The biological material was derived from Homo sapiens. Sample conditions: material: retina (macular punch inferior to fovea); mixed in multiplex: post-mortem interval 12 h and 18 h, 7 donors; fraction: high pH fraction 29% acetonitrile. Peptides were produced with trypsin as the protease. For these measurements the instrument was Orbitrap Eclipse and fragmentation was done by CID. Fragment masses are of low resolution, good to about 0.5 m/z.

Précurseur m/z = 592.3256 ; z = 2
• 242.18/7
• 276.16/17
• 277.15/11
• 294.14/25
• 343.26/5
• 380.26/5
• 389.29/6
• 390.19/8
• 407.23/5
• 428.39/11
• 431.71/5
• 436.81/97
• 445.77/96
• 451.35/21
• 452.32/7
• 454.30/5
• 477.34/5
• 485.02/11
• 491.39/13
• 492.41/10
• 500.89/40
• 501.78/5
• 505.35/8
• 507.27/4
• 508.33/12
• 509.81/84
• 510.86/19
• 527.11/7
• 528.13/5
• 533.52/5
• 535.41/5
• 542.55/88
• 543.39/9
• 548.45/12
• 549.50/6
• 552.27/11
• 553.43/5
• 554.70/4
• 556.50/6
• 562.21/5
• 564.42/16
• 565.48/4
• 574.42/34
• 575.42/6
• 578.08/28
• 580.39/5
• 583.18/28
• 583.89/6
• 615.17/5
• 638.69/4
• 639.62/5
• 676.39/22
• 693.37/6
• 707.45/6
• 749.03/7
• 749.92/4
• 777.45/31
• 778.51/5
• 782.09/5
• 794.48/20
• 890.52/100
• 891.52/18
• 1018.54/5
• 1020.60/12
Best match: (tmtpro)-WGQTLQF (confidence 99%)
Modified residues: a TMTpro tag on the N-terminus
Formula: C50[13C]7H83N11[15N]2O14
Precursor mass error: +0.7 ppm
Bonds covered: 6 of 6
Protein match: 1-phosphatidylinositol 4,5-bisphosphate phosphodiesterase delta-3 (PLCD3, Q8N3E9)
Location: 716-722
Protein's organism: Homo sapiens
Measured neutral mass: 1182.637 Da
Termini: one end was not made by the enzyme
Stretches of unproven order: none
Peak labels: {"b5": 890.52, "b4": 777.45, "precursor-H2O²⁺": 583.18, "y2": 294.14, "b3": 676.39, "b5 isotope": 891.52, "y2-H2O": 276.16, "b1": 491.39, "y4": 508.33, "b2": 548.45, "y3-NH3": 390.19, "y3-H2O": 389.29, "y6": 693.37, "b6": 1018.54, "b4 isotope": 778.51, "y3": 407.23}